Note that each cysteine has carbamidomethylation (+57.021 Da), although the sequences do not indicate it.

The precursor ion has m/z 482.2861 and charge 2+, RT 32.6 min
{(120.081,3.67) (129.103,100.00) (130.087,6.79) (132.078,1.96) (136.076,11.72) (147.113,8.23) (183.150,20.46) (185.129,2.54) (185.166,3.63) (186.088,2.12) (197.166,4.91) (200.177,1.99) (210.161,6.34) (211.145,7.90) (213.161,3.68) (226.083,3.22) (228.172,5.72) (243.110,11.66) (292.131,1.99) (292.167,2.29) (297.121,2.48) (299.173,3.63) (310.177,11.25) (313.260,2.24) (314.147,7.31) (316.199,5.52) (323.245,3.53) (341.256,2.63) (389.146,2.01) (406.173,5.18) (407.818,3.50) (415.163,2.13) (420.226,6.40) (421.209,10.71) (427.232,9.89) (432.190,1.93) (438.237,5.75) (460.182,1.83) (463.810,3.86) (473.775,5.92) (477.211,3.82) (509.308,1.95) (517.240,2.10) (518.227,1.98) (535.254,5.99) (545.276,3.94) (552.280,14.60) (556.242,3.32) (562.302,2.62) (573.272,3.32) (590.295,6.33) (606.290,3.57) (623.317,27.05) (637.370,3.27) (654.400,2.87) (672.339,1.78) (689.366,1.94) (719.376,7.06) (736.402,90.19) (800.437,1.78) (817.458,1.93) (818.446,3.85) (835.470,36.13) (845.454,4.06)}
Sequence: KVLANQYK (prob. 99%)
Modifications: none; Monoisotopic mass: 962.5549 Da; Mass error: +2.8 ppm; Intensity explained: 84%; Protein: Adenylosuccinate synthetase isozyme 2 (ADSS2, P30520); Species: Homo sapiens
Ions assigned:
m/z 129.103: y1-H2O
m/z 736.402: y6
m/z 835.470: y7
m/z 623.317: y5
m/z 552.280: y4
m/z 136.076: immonium Y
m/z 243.110: int. NQ
m/z 310.177: y2
m/z 421.209: y3-NH3
m/z 427.232: int. LANQ
m/z 147.113: y1
m/z 211.145: b2-NH3
m/z 314.147: int. ANQ
m/z 719.376: y6-NH3
m/z 130.087: y1-NH3
m/z 420.226: y3-H2O
m/z 210.161: b2-H2O
m/z 535.254: y4-NH3
m/z 473.775: precursor-NH3^2+
m/z 438.237: y3
m/z 228.172: b2
m/z 406.173: int. NQY
m/z 818.446: y7-NH3
m/z 477.211: int. ANQY
m/z 213.161: int. VL
m/z 185.166: int. VL-CO
m/z 299.173: int. LAN
m/z 606.290: y5-NH3
m/z 323.245: b3-H2O
m/z 637.370: b6-NH3
m/z 654.400: b6
m/z 341.256: b3
m/z 185.129: int. LA
m/z 292.167: y2-H2O
m/z 313.260: a3
m/z 186.088: int. AN
m/z 292.131: int. QY
m/z 200.177: a2
m/z 509.308: b5-NH3
m/z 817.458: b7
m/z 800.437: b7-NH3

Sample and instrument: Organism(s): Homo sapiens. Note that fragmentation was by HCD.